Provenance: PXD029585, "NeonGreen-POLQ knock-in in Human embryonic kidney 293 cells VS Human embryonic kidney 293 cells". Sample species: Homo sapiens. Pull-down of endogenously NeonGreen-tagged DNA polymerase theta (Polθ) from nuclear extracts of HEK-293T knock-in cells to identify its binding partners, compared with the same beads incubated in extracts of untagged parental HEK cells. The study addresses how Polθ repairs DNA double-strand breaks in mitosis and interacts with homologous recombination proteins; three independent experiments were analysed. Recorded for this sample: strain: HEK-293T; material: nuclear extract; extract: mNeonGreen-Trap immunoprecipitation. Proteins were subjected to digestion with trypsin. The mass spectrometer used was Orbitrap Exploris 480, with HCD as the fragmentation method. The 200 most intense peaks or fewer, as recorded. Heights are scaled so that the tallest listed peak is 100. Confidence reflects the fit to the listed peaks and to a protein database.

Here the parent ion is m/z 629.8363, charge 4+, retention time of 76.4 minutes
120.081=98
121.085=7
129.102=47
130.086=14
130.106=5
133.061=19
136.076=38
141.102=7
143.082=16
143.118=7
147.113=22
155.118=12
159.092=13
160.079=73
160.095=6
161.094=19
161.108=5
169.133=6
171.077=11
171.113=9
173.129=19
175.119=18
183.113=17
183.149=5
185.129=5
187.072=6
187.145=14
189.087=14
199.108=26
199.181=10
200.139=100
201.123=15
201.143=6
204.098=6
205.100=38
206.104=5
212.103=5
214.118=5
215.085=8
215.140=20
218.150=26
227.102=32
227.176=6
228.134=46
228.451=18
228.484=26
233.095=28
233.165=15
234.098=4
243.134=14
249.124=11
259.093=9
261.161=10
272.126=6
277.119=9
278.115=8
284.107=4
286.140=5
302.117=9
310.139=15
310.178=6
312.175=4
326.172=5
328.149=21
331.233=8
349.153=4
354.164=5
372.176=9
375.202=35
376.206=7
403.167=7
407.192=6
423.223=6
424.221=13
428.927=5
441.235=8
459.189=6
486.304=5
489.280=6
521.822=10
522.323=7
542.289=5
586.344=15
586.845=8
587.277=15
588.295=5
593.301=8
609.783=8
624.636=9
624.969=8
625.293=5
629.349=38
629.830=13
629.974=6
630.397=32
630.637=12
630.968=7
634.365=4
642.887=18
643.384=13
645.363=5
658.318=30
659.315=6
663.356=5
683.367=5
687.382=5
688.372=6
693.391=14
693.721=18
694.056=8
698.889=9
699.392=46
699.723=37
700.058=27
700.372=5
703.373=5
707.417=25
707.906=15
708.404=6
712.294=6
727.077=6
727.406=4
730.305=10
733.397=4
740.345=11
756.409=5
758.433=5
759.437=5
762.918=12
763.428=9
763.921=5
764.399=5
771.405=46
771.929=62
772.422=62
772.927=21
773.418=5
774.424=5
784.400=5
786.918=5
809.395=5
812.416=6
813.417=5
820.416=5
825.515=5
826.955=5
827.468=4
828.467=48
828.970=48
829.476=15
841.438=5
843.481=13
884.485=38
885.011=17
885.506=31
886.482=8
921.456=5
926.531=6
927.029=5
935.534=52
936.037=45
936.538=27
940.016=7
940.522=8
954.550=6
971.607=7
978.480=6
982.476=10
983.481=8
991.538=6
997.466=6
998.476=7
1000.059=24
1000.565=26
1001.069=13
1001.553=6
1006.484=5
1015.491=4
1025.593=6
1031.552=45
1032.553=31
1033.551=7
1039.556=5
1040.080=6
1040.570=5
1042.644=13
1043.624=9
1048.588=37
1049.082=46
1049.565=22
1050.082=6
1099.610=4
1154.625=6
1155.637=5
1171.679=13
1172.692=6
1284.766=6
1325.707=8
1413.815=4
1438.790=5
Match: MTSTPETLLEEIEAKNRELIAK, high
PTMs: none | Molecular formula: C108H186N28O38S | Theoretical neutral mass: 2515.3204 Da | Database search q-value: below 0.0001 | Source protein: Regulator of nonsense transcripts 3B (UPF3B, Q9BZI7) | Residues: 174-195 | Protein's organism: Homo sapiens | Residues the ladder does not order: M1-T2, S3-T4, K15-L19
Labelled peaks:
129.102 → y1-H2O+
130.086 → y1-NH3+
130.106 → y1-H2O+ isotope
147.113 → y1+
200.139 → y2-H2O+
201.123 → y2-NH3+
201.143 → y2-H2O+ isotope
205.100 → a2+
206.104 → a2+ isotope
215.085 → b2-H2O+
218.150 → y2+
233.095 → b2+
234.098 → b2+ isotope
286.140 → internal STP
302.117 → b3-H2O+
310.139 → internal TPE-H2O
328.149 → internal TPE
331.233 → y3+
354.164 → internal LEE-H2O
372.176 → internal LEE
403.167 → b4-H2O+
428.927 → y11+++
441.235 → internal PETL
486.304 → y8++
521.822 → y9++
522.323 → y9++ isotope
586.344 → y10++
586.845 → y10++ isotope
642.887 → y11++
643.384 → y11++ isotope
698.889 → y12-NH3++
699.392 → y18+++
699.723 → y18+++ isotope
700.058 → y18+++ 2nd isotope
730.305 → b7-H2O+
762.918 → y13-H2O++
771.929 → y13++
828.467 → y14++
828.970 → y14++ isotope
829.476 → y14++ 2nd isotope
885.011 → y15++
885.506 → y15++ isotope
926.531 → y16-H2O++
927.029 → y16-H2O++ isotope
935.534 → y16++
936.037 → y16++ isotope
936.538 → y16++ 2nd isotope
971.607 → y8+
991.538 → y17-NH3++
1000.059 → y17++
1000.565 → y17++ isotope
1001.069 → y17++ 2nd isotope
1040.080 → y18-NH3++
1042.644 → y9+
1048.588 → y18++
1049.082 → y18++ isotope
1171.679 → y10+
1172.692 → y10+ isotope
1284.766 → y11+
1413.815 → y12+